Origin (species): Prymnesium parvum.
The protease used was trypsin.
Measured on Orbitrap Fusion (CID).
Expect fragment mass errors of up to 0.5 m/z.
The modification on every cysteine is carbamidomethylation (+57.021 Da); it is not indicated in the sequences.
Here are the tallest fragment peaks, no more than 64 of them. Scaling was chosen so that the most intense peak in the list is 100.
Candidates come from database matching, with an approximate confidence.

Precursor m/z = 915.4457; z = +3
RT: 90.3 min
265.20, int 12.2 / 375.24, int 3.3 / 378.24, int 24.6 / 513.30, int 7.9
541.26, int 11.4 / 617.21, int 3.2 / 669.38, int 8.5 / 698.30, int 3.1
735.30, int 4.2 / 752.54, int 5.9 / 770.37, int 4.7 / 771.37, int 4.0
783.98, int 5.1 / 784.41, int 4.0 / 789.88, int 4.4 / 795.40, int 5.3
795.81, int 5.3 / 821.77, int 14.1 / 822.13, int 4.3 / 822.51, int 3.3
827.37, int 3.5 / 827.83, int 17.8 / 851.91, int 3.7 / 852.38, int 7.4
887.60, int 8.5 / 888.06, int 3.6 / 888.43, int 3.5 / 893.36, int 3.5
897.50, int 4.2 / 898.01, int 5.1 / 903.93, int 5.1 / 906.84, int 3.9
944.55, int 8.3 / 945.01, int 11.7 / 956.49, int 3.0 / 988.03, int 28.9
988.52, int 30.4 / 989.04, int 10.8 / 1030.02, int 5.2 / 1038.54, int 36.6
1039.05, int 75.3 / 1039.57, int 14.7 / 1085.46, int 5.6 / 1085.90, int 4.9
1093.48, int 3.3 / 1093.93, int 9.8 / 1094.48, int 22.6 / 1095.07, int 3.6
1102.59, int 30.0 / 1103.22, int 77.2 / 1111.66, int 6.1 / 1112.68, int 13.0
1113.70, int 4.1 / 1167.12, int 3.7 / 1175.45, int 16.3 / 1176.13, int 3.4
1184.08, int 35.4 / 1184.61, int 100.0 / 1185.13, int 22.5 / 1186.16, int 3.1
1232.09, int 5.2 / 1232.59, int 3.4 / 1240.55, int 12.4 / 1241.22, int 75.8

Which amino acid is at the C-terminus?
K = lysine.

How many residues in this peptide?
It contains 25 residues.

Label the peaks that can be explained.
b2 (265.20), b3 (378.24), b4 (541.26), b5 (669.38), b6 (770.37), y15^2 (795.40), y23^3 (827.83), y16^2 (851.91), y17^2 (887.60), y18^2 (944.55), y19^2 (988.03), y20^2 (1038.54), y21-H2O^2 or y21-NH3^2 (1093.93), y21^2 (1102.59), y22-H2O^2 or y22-NH3^2 (1175.45), y22^2 (1184.08), y12 (1232.59), y23^2 (1240.55)

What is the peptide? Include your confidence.
TYLYQTSNALDLESAGNRLDTDGVK, high

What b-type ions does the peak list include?
b2, b3, b4, b5 and b6.

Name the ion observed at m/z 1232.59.
The peak at m/z 1232.59 is y12: the last 12 residues (SAGNRLDTDGVK), charge 1+.

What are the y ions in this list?
y12, y15, y16, y17, y18, y19, y20, y21, y22 and y23.

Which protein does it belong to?
Isovaleryl-CoA dehydrogenase (AB1Y20_014616, A0AB34IB45), residues 343 to 367.